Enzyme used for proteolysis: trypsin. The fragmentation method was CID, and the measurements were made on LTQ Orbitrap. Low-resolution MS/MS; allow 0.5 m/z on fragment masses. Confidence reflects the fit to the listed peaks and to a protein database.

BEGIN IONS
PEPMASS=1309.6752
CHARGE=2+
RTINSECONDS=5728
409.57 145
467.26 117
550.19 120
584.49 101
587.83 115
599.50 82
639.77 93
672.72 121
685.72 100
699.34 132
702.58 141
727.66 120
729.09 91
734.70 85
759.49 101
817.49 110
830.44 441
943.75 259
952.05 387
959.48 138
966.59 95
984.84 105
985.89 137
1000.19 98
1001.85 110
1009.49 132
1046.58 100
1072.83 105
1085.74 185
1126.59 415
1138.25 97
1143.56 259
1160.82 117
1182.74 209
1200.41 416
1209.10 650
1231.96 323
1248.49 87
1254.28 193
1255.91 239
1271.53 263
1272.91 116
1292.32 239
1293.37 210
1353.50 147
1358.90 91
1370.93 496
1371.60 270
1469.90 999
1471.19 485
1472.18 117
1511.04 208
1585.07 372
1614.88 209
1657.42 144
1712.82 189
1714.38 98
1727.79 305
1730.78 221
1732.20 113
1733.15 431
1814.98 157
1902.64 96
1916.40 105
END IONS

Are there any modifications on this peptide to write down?
The answer is no.

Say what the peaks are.
702.58 [y6]; 830.44 [y7]; 943.75 [y8]; 1072.83 [y9]; 1143.56 [y10]; 1271.53 [y11]; 1370.93 [y12]; 1469.90 [y13]; 1585.07 [y14]; 1732.20 [y15]; 1209.10 [y23++]; 1248.49 [b13]; 1126.59 [y10-NH3]; 584.49 [b7-H2O]; 699.34 [b8-H2O]

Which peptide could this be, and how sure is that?
SDAASAVDAVFDVVQAELKNKGDIR
Probability correct: 0.99

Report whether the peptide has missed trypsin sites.
2 in total, after K19 and K21.

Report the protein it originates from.
DNA-binding protein HRL53 (P02348, Rhizobium leguminosarum), residues 19 to 43.